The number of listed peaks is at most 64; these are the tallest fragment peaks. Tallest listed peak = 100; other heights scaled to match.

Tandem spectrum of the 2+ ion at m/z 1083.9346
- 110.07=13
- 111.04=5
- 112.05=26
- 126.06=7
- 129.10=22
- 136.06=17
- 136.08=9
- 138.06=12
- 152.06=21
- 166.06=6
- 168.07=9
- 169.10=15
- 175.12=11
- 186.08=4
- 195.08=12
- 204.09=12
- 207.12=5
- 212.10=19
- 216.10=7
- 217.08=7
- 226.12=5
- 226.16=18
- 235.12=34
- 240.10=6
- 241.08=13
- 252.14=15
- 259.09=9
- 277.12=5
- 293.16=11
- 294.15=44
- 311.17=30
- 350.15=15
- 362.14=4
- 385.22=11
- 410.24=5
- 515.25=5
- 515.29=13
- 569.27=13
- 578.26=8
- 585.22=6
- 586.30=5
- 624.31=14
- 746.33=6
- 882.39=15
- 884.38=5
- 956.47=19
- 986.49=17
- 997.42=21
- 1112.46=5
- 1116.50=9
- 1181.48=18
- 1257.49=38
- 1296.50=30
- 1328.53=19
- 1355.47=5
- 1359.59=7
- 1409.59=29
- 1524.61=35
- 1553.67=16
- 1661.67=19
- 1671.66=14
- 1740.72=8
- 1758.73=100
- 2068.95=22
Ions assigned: 175.12 (y1+); 624.31 (y5+); 882.39 (y7+); 997.42 (y8+); 1112.46 (y9+); 212.10 (b2+); 311.17 (b3+); 1181.48 (y10-H3PO4+); 1296.50 (y11-H3PO4+); 1409.59 (y12-H3PO4+); 1524.61 (y13-H3PO4+); 1661.67 (y14-H3PO4+); 1758.73 (y15-H3PO4+); 195.08 (b2-NH3+); 293.16 (b3-H2O+); 294.15 (b3-NH3+); 207.12 (int PH-CO); 235.12 (int PH); 241.08 (int EE-H2O); 259.09 (int EE); 350.15 (int PHD); 578.26 (int PHDID); 110.07 (imm H); 136.08 (imm Y)
Proposed peptides:
#1 NPVPHDIDS(ph)DDEETYNAR - confident
Modifications: phosphorylation on S9
Chemical formula: C86H128N25O39P
Calculated monoisotopic mass: 2165.8539 Da
Precursor mass error: +0.4 ppm
Share of listed intensity explained: 53%
Cleavages seen: 7 of 17
Measured neutral mass: 2165.855 Da

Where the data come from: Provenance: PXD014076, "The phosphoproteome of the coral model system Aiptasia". The sample analysed here came from Exaiptasia diaphana. Phosphoproteomics of the sea anemone Aiptasia comparing aposymbiotic (symbiont-free) and symbiotic anemones. Experimental condition: material: whole anemones; extract: TiO2 phosphopeptide enrichment after high pH fractionation. For digestion, trypsin was used. Charge deconvolution was applied to those fragments whose charge was readable.